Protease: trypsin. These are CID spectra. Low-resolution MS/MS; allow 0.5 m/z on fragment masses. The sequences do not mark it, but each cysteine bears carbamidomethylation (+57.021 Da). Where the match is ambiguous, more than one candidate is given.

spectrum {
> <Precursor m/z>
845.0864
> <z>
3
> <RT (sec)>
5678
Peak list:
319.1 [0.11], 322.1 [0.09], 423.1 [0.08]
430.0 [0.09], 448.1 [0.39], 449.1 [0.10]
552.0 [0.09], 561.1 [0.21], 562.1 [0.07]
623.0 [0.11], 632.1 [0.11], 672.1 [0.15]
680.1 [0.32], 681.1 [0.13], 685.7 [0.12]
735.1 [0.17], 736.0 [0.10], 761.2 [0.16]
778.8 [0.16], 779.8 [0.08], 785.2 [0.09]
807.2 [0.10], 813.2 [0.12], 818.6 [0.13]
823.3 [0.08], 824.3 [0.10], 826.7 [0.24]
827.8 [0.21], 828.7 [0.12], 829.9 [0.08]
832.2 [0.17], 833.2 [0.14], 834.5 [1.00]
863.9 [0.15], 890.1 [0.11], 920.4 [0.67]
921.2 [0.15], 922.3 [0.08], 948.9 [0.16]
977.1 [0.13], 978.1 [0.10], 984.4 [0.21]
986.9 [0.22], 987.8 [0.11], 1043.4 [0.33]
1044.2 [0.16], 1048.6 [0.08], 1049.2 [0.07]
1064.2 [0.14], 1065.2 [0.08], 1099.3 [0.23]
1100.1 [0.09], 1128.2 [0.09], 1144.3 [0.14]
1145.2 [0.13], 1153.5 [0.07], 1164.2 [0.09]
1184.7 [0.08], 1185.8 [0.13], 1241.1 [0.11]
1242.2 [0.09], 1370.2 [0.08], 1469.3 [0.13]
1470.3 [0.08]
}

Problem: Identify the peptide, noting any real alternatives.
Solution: NLDETVLDEVIEVSSEEAIETAK
Match confidence: 0.99

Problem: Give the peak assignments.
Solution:
y_3	319.1
y_4	448.1
y_5	561.1
y_6	632.1
y_7	761.2
y_9	977.1
y_10	1064.2
y_21^2+	1153.5
b_6	672.1
b_7	785.2
b_12^2+	685.7
b_13^2+	735.1
b_14^2+	778.8
b_18^2+	986.9
b_19^2+	1043.4
y_4-H2O	430.0
b_15-H2O^2+	813.2
b_22-H2O^2+	1184.7
y_4 isotope	449.1
y_5 isotope	562.1
y_10 isotope	1065.2

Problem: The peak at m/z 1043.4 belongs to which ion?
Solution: The peak at m/z 1043.4 belongs to b_19^2+, i.e. the first 19 residues (NLDETVLDEVIEVSSEEAI), charge 2+.

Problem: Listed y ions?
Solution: y3, y4, y5, y6, y7, y9, y10 and y21.